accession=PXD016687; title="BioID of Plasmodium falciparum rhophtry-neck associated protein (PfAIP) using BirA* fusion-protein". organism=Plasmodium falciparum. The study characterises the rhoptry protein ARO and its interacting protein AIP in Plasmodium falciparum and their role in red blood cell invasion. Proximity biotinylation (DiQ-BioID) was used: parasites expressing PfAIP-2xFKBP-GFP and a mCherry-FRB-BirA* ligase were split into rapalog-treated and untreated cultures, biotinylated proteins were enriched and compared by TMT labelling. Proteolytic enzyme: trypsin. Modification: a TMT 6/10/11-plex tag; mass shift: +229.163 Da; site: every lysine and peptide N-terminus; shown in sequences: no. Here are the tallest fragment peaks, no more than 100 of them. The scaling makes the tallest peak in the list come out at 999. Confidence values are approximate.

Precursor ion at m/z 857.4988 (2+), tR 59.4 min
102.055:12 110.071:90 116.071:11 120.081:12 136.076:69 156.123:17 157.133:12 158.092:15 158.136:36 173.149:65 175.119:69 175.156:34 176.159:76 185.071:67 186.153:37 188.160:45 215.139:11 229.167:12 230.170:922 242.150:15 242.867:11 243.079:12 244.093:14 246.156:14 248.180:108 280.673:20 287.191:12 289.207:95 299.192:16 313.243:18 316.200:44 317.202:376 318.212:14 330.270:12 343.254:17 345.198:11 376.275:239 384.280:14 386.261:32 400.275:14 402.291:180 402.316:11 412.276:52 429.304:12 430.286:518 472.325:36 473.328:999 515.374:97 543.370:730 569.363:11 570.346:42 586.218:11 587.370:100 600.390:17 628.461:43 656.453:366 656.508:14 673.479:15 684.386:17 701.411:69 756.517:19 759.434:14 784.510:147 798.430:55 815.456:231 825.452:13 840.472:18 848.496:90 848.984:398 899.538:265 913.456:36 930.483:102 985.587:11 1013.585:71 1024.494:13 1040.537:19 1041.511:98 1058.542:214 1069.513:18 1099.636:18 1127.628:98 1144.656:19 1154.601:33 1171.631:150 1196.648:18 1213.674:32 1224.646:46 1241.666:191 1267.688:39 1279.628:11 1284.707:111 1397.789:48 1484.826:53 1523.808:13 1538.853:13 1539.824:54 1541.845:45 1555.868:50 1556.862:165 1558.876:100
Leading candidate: SILIQDNNNPK (prob. 0.99)
Mods: only the fixed ones; Elemental formula: C69[13C]8H130N18[15N]2O23; Calculated mass: 1712.9827 Da; Mass error: +0.2 ppm; Share of listed intensity explained: 81%; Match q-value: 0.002; Protein match: Coronin (PF3D7_1251200, Q8I4S2); Protein positions: 410-420; Measured neutral mass: 1712.983 Da
Ions assigned: 230.170 [intact tag] | 242.150 [int(IQ)] | 244.093 [int(QD)] | 289.207 [a1] | 317.202 [b1] | 376.275 [y1] | 402.291 [a2] | 412.276 [b2-18] | 430.286 [b2] | 473.328 [y2] | 515.374 [a3] | 543.370 [b3] | 569.363 [y3-18] | 570.346 [y3-17] | 587.370 [y3] | 628.461 [a4] | 656.453 [b4] | 684.386 [y4-17] | 701.411 [y4] | 756.517 [a5] | 784.510 [b5] | 798.430 [y5-17] | 815.456 [y5] | 848.496 [p-18^2] | 848.984 [p-17^2] | 899.538 [b6] | 913.456 [y6-17] | 930.483 [y6] | 985.587 [a7] | 1013.585 [b7] | 1040.537 [y7-18] | 1041.511 [y7-17] | 1058.542 [y7] | 1099.636 [a8] | 1127.628 [b8] | 1154.601 [y8-17] | 1171.631 [y8] | 1213.674 [a9] | 1224.646 [b9-17] | 1241.666 [b9] | 1267.688 [y9-17] | 1284.707 [y9] | 1397.789 [y10]